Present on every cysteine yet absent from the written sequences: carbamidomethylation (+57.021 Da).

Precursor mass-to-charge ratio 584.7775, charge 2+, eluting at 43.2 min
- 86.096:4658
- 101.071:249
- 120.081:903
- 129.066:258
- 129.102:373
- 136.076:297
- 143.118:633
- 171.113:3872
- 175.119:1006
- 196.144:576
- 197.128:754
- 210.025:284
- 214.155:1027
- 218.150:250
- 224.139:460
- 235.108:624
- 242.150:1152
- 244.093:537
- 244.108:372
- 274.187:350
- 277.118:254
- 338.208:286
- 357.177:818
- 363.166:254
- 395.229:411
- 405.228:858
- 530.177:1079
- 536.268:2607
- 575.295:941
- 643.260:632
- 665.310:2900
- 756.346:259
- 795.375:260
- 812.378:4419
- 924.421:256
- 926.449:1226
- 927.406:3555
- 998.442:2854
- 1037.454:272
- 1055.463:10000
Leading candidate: IGADFEMMVR (prob. 0.99)
PTMs: none; Molecular formula: C50H81N13O15S2; Explained intensity: 83%; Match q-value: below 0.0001; Order taken from the database: none
Fragment ions:
| m/z | ion |
|---|---|
| 175.119 | y1 |
| 274.187 | y2 |
| 405.228 | y3 |
| 536.268 | y4 |
| 665.310 | y5 |
| 812.378 | y6 |
| 927.406 | y7 |
| 998.442 | y8 |
| 1055.463 | y9 |
| 171.113 | b2 |
| 242.150 | b3 |
| 357.177 | b4 |
| 1037.454 | y9-H2O |
| 224.139 | b3-H2O |
| 143.118 | a2 |
| 214.155 | a3 |
| 101.071 | GA-CO internal |
| 129.066 | GA internal |
| 244.093 | GAD internal |
| 277.118 | FE internal |
| 86.096 | imm L/I |
| 120.081 | imm F |

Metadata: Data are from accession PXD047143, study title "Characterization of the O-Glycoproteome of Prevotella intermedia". In terms of species, the sample is from Prevotella intermedia ATCC 25611 = DSM 20706. Experimental condition: strain: ATCC 25611. Peptides were produced with trypsin as the protease. The data come from Orbitrap Fusion Lumos.